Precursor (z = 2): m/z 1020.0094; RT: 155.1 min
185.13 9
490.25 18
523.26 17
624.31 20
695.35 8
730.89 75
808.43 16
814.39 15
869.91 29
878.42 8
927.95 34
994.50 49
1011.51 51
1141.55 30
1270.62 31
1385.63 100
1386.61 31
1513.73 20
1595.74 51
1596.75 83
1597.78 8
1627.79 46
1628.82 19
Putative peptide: LAVQNKDEFGELATSFNR
ID confidence: firm, 99%
Calculated mass: 2038.0120 Da
Mass error: -3.8 ppm
Intensity explained: 63%
Backbone bonds with an ion: 12 of 17
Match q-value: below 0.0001
From protein: Methyl-accepting chemotaxis protein McpA (mcpA, Q88KP1)
Measured neutral mass: 2038.004 Da
Residues whose order the peaks leave open: L1-A2, G10-E11, S15-R18
Fragment matches: y12+ = 1385.63, precursor-NH3++ = 1011.51, y9+ = 994.50, y14+ = 1627.79, y16++ = 927.95, y11+ = 1270.62, y10+ = 1141.55, y15-NH3++ = 869.91, y13+ = 1513.73, y5+ = 624.31, y4+ = 523.26, y7+ = 808.43, y14++ = 814.39, b2+ = 185.13, y15++ = 878.42, y6+ = 695.35

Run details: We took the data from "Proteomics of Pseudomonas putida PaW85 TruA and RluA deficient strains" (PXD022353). Sample from Pseudomonas putida KT2440. Experimental condition: strain: PaW85 (KT2440 isogenic); material: whole cells; genotype: truA deletion; medium: M9 glucose + casamino acids; time: mid-log phase. Protease for the digest: trypsin. Mass spectrometer: LTQ Orbitrap XL.